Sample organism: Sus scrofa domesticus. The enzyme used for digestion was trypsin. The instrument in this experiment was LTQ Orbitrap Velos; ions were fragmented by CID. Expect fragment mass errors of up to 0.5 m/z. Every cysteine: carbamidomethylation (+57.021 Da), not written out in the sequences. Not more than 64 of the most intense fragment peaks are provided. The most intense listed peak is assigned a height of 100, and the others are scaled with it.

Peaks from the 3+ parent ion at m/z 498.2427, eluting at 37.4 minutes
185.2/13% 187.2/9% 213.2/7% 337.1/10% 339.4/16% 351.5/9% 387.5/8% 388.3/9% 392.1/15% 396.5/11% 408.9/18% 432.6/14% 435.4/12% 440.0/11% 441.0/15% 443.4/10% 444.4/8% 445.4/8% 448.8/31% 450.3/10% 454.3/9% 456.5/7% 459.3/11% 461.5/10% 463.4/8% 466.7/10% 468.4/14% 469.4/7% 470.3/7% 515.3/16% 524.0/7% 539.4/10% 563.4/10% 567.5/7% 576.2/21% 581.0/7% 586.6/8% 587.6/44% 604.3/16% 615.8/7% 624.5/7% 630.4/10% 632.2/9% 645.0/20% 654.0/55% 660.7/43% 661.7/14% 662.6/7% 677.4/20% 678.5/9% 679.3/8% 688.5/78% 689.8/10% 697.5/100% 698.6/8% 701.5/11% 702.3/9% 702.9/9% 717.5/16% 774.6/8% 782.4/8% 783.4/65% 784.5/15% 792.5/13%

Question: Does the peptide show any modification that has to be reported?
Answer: Nope.

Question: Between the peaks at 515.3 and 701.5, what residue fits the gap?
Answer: The distance between the peaks is 186.2, which fits the residue mass of tryptophan (W), 186.1.

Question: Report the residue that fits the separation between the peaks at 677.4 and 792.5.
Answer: They sit 115.1 apart, and that matches aspartate (D) (residue mass 115.0).

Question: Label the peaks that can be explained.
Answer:
m/z 187.2: b2
m/z 351.5: b6^2+
m/z 408.9: b7^2+
m/z 459.3: b8^2+
m/z 515.3: b5
m/z 576.2: y4
m/z 654.0: y10^2+
m/z 677.4: y5
m/z 678.5: y5 13C
m/z 688.5: y11-18^2+
m/z 697.5: y11^2+
m/z 701.5: b6
m/z 792.5: y6

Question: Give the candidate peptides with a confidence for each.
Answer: VSKAEWDTDQWK
Conf.: 0.99

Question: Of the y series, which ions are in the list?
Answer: y4, y5, y6, y10 and y11.

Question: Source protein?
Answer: Leucine-rich repeat-containing protein 37A (A0A480VF63), residues 1964 to 1975 (not unique: other genes encoding it, 17).

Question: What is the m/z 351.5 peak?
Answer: That's b6^2+ at m/z 351.5, in other words the first 6 residues (VSKAEW), charge 2+.